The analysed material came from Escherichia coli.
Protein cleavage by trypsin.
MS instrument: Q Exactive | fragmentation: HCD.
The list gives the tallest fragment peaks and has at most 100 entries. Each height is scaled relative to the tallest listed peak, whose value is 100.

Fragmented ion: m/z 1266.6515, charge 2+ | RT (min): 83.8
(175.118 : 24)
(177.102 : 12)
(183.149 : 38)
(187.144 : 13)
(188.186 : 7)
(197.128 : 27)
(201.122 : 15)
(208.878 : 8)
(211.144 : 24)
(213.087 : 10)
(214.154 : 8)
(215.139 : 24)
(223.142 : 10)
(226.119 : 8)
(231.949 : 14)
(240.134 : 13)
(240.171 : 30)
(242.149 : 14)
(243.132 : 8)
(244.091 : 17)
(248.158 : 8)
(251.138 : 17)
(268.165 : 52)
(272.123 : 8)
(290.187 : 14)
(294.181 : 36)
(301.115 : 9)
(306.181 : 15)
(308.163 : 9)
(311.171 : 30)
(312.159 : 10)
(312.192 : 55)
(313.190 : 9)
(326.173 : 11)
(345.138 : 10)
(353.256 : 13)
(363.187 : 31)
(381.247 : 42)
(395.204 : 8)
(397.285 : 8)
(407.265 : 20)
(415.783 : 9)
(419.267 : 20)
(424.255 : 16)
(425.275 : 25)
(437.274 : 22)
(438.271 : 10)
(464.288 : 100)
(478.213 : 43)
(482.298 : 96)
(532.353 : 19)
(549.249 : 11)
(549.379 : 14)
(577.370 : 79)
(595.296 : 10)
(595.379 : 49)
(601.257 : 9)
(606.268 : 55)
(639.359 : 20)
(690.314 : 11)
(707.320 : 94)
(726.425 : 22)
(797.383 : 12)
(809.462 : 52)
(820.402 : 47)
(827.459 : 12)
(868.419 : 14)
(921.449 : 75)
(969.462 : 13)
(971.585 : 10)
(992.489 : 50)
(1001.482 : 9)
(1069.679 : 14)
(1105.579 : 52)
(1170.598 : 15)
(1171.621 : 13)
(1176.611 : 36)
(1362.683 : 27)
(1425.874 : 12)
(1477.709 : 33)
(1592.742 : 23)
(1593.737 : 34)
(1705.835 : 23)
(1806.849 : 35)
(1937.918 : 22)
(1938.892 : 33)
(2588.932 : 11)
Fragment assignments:
* 363.187 = y(3) +SEK
* 478.213 = y(4) +D
* 549.249 = y(5) +A
* 606.268 = y(6) +G
* 707.320 = y(7) +T
* 820.402 = y(8) +I
* 921.449 = y(9) +T
* 992.489 = y(10) +A
* 1105.579 = y(11) +L
* 1176.611 = y(12) +A
* 1362.683 = y(13) +W
* 1477.709 = y(14) +D
* 1592.742 = y(15) +D
* 1705.835 = y(16) +L
* 1806.849 = y(17) +T
* 1937.918 = y(18) +M
* 969.462 = y(18)²⁺
* 268.165 = b(2) +[Carbamidomethyl]-LP
* 381.247 = b(3) +L
* 482.298 = b(4) +T
* 595.379 = b(5) +L
* 726.425 = b(6) +M
* 827.459 = b(7) +T
* 1170.598 = b(10) +LDD
* 464.288 = b(4)-H2O
* 577.370 = b(5)-H2O
* 809.462 = b(7)-H2O
* 240.171 = a(2)
* 353.256 = a(3)
* 183.149 = int PL-CO
* 187.144 = int LT-CO
* 197.128 = int LT-H2O
* 211.144 = int PL
* 215.139 = int LT
* 244.091 = int GAD
* 294.181 = int PLT-H2O
* 312.192 = int PLT
* 345.138 = int TGAD
* 425.275 = int PLTL
* 1593.737 = y(15) iso1
Interpretation: [Carbamidomethyl]-LPLTLMTLDDWALATITGADSEK (75%)